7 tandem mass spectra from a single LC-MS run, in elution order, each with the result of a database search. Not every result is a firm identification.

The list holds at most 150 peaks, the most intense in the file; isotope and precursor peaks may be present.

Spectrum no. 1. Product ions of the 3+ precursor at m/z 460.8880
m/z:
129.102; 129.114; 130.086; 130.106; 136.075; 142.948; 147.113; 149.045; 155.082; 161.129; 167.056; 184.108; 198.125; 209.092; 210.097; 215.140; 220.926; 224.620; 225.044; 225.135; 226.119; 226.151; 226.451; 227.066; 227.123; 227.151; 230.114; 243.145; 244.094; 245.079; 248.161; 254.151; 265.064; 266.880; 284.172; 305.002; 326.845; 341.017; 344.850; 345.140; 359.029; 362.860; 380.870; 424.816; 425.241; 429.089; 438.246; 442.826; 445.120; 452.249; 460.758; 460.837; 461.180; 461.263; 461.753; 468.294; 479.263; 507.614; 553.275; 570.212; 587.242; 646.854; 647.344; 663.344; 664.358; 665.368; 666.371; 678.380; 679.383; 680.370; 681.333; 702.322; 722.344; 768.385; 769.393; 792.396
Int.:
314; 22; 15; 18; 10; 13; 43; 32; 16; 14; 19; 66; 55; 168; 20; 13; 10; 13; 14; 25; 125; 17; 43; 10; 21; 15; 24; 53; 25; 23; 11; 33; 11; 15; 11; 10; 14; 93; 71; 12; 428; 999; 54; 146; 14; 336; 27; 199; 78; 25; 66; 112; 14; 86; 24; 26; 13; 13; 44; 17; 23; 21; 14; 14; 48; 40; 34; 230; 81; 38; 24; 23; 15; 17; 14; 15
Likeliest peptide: TQDQNLQDGPHK
Conf.: 90%
Theoretical neutral mass: 1379.6430 Da
Precursor mass error: -0.6 ppm
Ions assigned: 129.102 y1-H2O, 130.086 y1-NH3, 130.106 y1-H2O M+1, 147.113 y1, 230.114 b2, 284.172 y2, 345.140 b3, 438.246 y4, 553.275 y5, 570.212 b5-NH3, 587.242 b5, 681.333 y6

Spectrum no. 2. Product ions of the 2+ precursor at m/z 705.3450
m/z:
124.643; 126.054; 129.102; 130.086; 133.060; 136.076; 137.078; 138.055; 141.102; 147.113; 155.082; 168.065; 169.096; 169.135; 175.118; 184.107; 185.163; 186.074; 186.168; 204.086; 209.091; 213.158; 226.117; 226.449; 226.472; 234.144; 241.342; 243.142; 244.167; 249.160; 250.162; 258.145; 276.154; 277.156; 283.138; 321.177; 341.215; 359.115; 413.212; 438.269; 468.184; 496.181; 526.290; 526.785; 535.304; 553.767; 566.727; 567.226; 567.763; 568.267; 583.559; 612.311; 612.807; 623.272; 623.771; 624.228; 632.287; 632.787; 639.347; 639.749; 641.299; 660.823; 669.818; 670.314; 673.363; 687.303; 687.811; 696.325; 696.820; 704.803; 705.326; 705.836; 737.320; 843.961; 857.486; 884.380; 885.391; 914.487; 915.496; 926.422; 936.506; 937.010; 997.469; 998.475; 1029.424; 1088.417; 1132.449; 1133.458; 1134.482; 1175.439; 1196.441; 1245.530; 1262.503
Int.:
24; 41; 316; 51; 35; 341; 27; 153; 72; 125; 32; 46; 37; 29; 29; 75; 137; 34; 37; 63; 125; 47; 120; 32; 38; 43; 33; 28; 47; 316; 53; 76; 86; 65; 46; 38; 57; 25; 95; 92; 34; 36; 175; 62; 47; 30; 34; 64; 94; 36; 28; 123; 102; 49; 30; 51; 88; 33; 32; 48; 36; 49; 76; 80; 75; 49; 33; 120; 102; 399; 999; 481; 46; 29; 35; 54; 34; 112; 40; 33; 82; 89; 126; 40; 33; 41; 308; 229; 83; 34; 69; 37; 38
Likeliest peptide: AN[+0.9840]GDHGAIFLHEK
Conf.: 99%
Theoretical neutral mass: 1408.6735 Da
Precursor mass error: +1.4 ppm
Ions assigned: 129.102 y1-H2O, 130.086 y1-NH3, 147.113 y1, 258.145 y2-H2O, 276.154 y2, 359.115 b4, 413.212 y3, 468.184 a5, 496.181 b5, 526.290 y4, 567.763 b11^2, 568.267 b11^2 M+1, 612.311 y11^2, 612.807 y11^2 M+1, 623.272 b12-H2O^2, 623.771 b12-H2O^2 M+1, 624.228 b7, 632.287 b12^2, 632.787 b12^2 M+1, 660.823 y12-H2O^2, 669.818 y12^2, 670.314 y12^2 M+1, 673.363 y5, 696.325 precursor-H2O^2, 696.820 precursor-H2O^2 M+1, 737.320 b8, 857.486 y7, 884.380 b9, 914.487 y8, 915.496 y8 M+1, 997.469 b10, 998.475 b10 M+1

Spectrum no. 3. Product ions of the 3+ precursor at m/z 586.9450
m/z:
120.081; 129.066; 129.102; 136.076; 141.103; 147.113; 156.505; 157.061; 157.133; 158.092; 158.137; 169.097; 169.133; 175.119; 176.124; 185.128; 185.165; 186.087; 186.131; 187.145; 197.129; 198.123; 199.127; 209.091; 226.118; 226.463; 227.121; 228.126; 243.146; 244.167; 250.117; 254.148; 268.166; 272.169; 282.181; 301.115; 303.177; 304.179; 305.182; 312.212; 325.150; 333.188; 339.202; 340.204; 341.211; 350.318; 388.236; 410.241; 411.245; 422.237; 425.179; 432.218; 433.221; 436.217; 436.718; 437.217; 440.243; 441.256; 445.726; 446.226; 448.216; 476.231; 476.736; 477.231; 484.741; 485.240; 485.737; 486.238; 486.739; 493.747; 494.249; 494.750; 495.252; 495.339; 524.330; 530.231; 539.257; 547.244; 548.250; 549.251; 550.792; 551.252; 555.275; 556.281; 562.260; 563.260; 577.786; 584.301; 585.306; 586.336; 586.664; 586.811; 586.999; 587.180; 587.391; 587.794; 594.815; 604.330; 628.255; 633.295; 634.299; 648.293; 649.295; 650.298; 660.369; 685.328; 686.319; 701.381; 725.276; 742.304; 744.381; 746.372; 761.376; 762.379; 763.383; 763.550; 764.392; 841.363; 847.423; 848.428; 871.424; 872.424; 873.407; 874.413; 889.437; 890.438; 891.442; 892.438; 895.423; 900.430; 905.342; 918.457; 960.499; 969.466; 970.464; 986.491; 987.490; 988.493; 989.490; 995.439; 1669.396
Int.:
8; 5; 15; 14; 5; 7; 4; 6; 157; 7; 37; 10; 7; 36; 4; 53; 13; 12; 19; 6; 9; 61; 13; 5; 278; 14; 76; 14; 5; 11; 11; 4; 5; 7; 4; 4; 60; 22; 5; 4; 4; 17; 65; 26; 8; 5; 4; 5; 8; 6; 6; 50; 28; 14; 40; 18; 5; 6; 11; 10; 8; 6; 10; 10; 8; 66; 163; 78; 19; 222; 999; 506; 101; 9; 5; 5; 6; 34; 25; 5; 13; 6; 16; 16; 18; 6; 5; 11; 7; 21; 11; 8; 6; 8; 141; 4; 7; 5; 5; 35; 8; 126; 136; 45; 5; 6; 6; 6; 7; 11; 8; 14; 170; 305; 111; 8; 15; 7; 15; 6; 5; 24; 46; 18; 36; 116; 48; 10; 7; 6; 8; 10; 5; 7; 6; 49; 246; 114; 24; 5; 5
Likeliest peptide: ANDPTENVATIANN[+0.9840]GTR
Conf.: 80%
Not ruled out: ANDPTENVATIAN[+0.9840]NGTR, 10%
Same sequence; the site is what is uncertain.
Ions assigned under the best match: 158.092 a2, 175.119 y1, 176.124 y1 M+1, 186.087 b2, 301.115 b3, 333.188 y3, 448.216 y4, 562.260 y5, 563.260 y5 M+1, 628.255 b6, 633.295 y6, 634.299 y6 M+1, 725.276 b7-NH3, 742.304 b7, 746.372 y7, 841.363 b8, 847.423 y8, 848.428 y8 M+1, 918.457 y9, 995.439 b10-H2O

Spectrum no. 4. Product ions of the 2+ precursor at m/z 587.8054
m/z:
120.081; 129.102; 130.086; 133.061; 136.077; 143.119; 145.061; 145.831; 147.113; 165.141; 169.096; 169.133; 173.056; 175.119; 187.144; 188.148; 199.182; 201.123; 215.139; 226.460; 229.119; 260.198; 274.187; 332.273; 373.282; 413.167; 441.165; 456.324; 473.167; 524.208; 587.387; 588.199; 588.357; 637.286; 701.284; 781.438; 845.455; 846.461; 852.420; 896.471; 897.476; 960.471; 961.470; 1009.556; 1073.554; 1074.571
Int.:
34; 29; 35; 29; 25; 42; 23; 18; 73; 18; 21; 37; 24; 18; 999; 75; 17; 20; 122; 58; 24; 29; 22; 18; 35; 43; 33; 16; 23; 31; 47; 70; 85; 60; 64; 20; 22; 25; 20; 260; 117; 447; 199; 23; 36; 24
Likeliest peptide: TLDN[-17.0265]DIM[+15.9949]LIK
Conf.: 70%
Ions assigned: 129.102 y1-H2O, 130.086 y1-NH3, 147.113 y1, 187.144 a2, 188.148 a2 M+1, 201.123 internal LD-CO, 215.139 b2, 229.119 internal LD, 260.198 y2, 373.282 y3, 441.165 internal LDN[-17.0265]D, 524.208 b5-H2O, 637.286 b6-H2O, 845.455 y7, 896.471 y8-CH4SO, 897.476 y8-CH4SO M+1, 960.471 y8, 961.470 y8 M+1, 1009.556 y9-CH4SO, 1073.554 y9

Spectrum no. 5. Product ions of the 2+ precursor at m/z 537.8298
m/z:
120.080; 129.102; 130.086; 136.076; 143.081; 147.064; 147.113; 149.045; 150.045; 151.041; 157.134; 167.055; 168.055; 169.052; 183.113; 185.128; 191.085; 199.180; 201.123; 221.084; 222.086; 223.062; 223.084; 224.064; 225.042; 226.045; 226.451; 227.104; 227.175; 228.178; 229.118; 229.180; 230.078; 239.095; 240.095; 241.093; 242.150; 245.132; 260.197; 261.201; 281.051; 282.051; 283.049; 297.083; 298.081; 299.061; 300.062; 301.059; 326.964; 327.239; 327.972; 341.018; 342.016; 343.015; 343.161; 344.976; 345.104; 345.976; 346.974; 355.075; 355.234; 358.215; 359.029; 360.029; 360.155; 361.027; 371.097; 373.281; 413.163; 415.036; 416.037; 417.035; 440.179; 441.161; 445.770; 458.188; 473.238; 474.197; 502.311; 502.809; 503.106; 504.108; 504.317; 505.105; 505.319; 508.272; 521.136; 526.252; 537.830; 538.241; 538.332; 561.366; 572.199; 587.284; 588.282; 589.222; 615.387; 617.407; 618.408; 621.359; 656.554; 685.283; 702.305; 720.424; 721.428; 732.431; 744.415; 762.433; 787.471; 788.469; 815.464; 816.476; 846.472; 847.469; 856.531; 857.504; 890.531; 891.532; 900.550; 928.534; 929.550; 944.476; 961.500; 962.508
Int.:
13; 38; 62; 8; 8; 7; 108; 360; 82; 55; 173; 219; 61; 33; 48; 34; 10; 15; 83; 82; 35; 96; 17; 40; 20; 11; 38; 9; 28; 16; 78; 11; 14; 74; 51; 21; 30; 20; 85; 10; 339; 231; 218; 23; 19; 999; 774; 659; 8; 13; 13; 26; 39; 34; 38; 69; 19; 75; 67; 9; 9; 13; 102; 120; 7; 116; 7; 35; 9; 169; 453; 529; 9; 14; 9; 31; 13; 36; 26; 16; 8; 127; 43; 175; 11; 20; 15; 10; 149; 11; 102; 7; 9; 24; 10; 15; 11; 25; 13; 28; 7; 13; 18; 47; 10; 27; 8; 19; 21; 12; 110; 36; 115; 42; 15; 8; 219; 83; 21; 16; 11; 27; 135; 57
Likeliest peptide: AIGLVLPELK, carrying a sodium ion in place of a proton (+21.982 Da) at an undetermined site
Conf.: 40%
Ions assigned: 129.102 y1-H2O, 130.086 y1-NH3, 147.113 y1, 157.134 a2, 185.128 b2, 242.150 b3, 260.197 y2, 261.201 y2 M+1, 327.239 a4, 355.234 b4, 445.770 y8^2, 502.311 y9^2, 502.809 y9^2 M+1, 508.272 y4, 537.830 precursor^2, 538.332 precursor^2 M+1, 621.359 y5, 720.424 y6, 721.428 y6 M+1, 787.471 a8, 788.469 a8 M+1, 815.464 b8, 890.531 y8, 891.532 y8 M+1

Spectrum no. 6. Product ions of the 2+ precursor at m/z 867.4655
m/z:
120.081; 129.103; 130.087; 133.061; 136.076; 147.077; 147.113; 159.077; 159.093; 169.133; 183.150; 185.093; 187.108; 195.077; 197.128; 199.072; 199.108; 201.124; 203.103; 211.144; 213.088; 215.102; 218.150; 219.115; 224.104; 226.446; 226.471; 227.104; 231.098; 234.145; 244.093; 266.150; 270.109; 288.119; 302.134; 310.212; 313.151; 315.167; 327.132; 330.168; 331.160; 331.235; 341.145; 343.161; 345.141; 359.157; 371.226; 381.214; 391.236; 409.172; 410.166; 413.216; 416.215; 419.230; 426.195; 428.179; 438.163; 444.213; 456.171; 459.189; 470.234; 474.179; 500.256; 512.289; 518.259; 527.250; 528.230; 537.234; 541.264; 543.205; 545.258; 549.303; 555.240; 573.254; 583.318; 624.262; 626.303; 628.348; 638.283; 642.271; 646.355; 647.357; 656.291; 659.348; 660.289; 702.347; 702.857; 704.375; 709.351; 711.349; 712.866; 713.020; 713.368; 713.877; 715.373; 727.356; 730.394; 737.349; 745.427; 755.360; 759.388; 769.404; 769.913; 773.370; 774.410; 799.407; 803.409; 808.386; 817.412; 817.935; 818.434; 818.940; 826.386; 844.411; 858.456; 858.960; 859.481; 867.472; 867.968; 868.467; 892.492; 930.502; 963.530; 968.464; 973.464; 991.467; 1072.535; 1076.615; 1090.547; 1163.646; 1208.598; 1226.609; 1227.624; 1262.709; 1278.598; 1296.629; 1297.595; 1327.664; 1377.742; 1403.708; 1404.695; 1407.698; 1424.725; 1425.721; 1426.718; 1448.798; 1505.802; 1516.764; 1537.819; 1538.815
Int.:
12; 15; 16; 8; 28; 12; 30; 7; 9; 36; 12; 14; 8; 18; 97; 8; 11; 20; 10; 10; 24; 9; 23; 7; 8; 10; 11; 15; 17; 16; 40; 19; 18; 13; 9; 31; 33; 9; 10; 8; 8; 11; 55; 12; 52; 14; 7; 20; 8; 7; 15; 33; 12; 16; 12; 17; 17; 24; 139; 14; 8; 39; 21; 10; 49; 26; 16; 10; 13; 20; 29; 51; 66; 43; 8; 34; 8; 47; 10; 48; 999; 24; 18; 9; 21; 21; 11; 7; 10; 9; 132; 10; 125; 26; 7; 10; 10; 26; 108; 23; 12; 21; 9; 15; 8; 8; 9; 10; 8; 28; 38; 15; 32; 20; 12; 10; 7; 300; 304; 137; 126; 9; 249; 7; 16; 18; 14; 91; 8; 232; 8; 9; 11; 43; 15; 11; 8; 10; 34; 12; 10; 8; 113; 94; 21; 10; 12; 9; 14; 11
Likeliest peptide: VPIPTGSVTDLTAELAK with a sodium ion in place of a proton (+21.982 Da); the site is not settled
Conf.: 40%
Ions assigned: 129.103 y1-H2O, 130.087 y1-NH3, 147.113 y1, 169.133 a2, 197.128 b2, 201.124 y2-NH3, 218.150 y2, 310.212 b3, 331.235 y3, 712.866 y14^2, 713.368 y14^2 M+1, 769.404 y15^2, 817.935 y16^2, 818.434 y16^2 M+1, 818.940 y16^2 M+2, 858.456 precursor-H2O^2, 858.960 precursor-H2O^2 M+1, 867.472 precursor^2, 867.968 precursor^2 M+1, 868.467 precursor^2 M+2, 1163.646 b12-H2O, 1208.598 y12-H2O, 1226.609 y12, 1227.624 y12 M+1, 1327.664 y13, 1403.708 b14, 1407.698 y14-NH3, 1424.725 y14, 1425.721 y14 M+1, 1426.718 y14 M+2, 1516.764 b15, 1537.819 y15, 1538.815 y15 M+1

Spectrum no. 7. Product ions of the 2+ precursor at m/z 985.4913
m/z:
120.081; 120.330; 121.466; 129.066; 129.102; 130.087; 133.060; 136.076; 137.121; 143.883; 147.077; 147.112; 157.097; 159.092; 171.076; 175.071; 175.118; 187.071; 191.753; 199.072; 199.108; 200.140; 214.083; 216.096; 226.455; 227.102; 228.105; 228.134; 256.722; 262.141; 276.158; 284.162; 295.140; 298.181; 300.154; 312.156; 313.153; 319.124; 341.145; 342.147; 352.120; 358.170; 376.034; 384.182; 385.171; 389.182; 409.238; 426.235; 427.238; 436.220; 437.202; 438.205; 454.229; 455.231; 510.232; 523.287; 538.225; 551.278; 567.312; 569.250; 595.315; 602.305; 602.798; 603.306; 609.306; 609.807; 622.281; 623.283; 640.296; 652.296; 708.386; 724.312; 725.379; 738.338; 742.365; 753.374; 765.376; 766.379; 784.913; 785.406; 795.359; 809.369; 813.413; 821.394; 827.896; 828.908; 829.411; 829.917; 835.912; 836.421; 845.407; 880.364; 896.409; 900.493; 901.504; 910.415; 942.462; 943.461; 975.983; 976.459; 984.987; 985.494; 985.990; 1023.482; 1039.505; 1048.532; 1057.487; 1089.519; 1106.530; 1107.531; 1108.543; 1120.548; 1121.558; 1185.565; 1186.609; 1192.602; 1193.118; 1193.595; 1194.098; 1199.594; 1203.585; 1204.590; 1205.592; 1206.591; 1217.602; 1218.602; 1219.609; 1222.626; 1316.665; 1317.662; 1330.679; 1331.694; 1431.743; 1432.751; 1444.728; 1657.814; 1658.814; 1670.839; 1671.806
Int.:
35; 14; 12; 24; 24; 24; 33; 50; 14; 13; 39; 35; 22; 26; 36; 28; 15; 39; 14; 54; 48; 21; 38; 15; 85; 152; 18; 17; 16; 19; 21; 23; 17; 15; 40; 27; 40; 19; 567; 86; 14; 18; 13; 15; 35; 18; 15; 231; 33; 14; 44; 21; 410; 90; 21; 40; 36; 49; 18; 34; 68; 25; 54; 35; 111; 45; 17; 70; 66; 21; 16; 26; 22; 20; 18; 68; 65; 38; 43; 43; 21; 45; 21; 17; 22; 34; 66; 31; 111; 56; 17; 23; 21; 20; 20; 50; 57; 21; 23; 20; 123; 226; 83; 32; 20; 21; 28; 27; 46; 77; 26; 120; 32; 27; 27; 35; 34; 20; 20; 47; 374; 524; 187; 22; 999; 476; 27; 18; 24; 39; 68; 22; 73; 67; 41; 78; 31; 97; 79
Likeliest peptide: no confident match

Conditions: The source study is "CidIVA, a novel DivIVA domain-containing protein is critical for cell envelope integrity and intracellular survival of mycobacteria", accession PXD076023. The study examines the function of DivIVA-domain proteins of Mycobacterium smegmatis, here the interaction partners of Msm5083 in lipid biogenesis. Anti-FLAG immunoprecipitates from a strain expressing 3XFLAG-tagged Msm5083 and from a control strain carrying the empty 3XFLAG vector, both grown 12 h, were compared in four biological replicates each. Sample conditions: organism: Mycobacterium smegmatis; material: cell lysate immunoprecipitate; treatment: anti-FLAG pull-down; time: 12 h growth. The digestion used trypsin. Spectra from orbitrap, fragmentation method HCD.